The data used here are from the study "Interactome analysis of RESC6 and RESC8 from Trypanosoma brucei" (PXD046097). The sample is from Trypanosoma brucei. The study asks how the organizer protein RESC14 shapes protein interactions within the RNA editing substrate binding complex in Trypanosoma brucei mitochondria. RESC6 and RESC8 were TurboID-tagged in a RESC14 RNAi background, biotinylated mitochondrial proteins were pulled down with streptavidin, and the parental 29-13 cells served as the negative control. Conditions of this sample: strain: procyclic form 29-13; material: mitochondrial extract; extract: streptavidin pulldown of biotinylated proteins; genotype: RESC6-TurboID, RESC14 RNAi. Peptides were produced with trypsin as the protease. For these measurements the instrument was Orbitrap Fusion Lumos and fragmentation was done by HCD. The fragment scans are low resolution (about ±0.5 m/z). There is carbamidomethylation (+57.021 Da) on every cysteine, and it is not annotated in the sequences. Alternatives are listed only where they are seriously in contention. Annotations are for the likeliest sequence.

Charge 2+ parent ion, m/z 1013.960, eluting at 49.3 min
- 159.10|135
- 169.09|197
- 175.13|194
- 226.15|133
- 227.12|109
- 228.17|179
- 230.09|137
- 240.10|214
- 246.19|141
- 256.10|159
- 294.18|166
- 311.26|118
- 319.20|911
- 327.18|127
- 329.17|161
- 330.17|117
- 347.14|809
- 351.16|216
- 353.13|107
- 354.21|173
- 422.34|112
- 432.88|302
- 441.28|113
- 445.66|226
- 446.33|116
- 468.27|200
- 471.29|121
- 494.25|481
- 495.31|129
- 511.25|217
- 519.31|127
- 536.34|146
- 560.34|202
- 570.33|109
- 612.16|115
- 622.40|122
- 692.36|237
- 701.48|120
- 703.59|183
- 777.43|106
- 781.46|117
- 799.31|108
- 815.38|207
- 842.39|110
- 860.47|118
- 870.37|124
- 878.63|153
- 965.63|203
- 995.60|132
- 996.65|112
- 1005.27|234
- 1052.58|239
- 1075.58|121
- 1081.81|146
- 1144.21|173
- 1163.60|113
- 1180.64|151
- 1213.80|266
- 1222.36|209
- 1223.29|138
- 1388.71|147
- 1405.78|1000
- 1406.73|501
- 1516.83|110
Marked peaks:
mz,ion
159.10,immonium W
294.18,y2
319.20,a2
329.17,b2-H2O
347.14,b2
422.34,y3
494.25,b3
495.31,b3 M+1
519.31,y4-NH3
536.34,y4
622.40,b4
692.36,y6
703.59,y13²⁺
860.47,y8-H2O
878.63,y8
965.63,y9
1005.27,precursor-H2O²⁺
1052.58,y10
1163.60,y11-NH3
1180.64,y11
1388.71,y13-NH3
1405.78,y13
1406.73,y13 M+1
Possible peptides:
1) CWFQPQQSSGEGVNQFK (confidence 99%)
Mods: only the fixed ones; Chemical formula: C89H127N25O28S; Bonds covered: 11 of 16; Protein match: Uncharacterized protein (Tb07.5F10.840, Q57UM3); Position in protein: 294-310; Measured neutral mass: 2025.905 Da